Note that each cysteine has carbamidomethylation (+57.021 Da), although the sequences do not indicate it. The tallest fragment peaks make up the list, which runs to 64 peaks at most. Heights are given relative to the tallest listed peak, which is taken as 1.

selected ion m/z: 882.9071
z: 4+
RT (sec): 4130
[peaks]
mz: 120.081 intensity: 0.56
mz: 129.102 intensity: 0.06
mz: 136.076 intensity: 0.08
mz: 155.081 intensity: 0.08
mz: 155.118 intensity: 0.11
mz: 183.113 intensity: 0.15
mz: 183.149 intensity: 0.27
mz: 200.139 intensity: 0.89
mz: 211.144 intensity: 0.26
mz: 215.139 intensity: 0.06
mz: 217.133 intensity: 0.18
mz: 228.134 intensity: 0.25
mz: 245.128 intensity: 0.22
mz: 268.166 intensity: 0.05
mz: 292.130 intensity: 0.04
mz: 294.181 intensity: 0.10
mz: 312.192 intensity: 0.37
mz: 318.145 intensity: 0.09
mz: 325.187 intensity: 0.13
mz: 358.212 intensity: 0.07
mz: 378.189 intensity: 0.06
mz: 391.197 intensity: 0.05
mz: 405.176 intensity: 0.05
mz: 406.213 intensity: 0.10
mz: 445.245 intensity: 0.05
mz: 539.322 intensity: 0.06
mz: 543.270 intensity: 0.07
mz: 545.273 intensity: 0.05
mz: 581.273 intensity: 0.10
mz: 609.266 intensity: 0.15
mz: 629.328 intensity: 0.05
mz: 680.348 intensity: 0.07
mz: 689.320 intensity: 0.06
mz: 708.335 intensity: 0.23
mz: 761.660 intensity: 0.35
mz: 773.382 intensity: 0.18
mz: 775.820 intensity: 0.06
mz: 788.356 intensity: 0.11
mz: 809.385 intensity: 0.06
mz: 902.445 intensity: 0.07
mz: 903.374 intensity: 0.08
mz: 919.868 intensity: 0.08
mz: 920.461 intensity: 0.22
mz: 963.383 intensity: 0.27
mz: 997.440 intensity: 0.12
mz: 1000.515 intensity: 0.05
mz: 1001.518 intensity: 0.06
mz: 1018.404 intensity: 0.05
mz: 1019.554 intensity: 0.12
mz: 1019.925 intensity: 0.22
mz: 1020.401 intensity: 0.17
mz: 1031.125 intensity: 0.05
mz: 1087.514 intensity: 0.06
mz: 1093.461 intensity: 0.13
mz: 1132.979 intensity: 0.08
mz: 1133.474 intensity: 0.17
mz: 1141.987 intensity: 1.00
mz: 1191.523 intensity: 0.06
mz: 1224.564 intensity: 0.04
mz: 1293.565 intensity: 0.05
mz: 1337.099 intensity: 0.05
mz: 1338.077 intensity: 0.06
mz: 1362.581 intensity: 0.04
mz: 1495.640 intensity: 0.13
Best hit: NLPITPGYSGFVPFLSCQGMSKEDDMNHCVK [high]
Elemental formula: C153H234N40O48S4 | Monoisotopic mass: 3527.5982 Da | Precursor error: +0.3 ppm | Backbone bonds with an ion: 19 of 30 | Protein match: Sperm-associated microtubule inner protein 5 (SPMIP5, Q8WW14) | Precursor neutral mass: 3527.599 Da
Ions assigned: [(406.213, "y3"), (543.270, "y4"), (788.356, "y6"), (903.374, "y7"), (1018.404, "y8"), (1362.581, "y11"), (775.820, "y13^2"), (919.868, "y15^2"), (963.383, "y16^2"), (1019.925, "y17^2"), (1093.461, "y18^2"), (1141.987, "y19^2"), (761.660, "y19^3"), (1191.523, "y20^2"), (1293.565, "y22^2"), (1495.640, "y26^2"), (997.440, "y26^3"), (1031.125, "y27^3"), (228.134, "b2"), (325.187, "b3"), (539.322, "b5"), (1000.515, "b10"), (129.102, "y1-H2O"), (1132.979, "y19-H2O^2"), (1133.474, "y19-NH3^2"), (200.139, "a2"), (155.081, "int(PG)"), (183.149, "int(LP-CO)"), (211.144, "int(LP)"), (215.139, "int(IT)"), (217.133, "int(PF-CO)"), (245.128, "int(PF)"), (292.130, "int(SGF)"), (294.181, "int(PIT-H2O)"), (312.192, "int(PIT)"), (318.145, "int(PGY)"), (358.212, "int(PFL)"), (391.197, "int(SGFV)"), (405.176, "int(PGYS)"), (445.245, "int(PFLS)"), (609.266, "int(PGYSGF)"), (629.328, "int(PITPGY)"), (120.081, "F immonium"), (136.076, "Y immonium"), (1001.518, "b10 isotope")]

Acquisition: Sampled organism(s): Homo sapiens. Peptides were generated by digestion with trypsin. Spectra were acquired by HCD fragmentation.